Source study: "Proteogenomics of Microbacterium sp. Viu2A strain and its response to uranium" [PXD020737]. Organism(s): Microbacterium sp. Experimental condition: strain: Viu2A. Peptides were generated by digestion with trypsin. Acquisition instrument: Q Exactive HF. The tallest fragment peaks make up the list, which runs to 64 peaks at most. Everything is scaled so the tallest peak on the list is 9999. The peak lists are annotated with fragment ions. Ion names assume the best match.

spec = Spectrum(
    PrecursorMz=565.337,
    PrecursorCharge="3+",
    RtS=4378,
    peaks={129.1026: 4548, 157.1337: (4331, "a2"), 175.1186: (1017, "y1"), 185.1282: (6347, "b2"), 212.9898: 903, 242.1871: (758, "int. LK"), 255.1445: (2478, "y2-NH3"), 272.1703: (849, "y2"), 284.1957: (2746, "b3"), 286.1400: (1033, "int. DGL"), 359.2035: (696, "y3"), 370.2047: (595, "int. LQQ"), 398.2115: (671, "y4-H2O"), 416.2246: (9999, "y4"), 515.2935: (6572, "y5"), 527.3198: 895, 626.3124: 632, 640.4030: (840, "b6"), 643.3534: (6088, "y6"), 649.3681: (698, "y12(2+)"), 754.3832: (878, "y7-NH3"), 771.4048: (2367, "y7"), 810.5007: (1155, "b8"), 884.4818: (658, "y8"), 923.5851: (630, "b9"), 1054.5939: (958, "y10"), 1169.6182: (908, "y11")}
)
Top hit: IAVLKDGLLQQVGSPR
Reliability: very strong, 99%
Other contenders: none close
Mods: none
Elemental formula: C75H132N22O22
Theoretical neutral mass: 1692.9887 Da
Backbone bonds with an ion: 13 of 15
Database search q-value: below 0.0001
Measured neutral mass: 1692.989 Da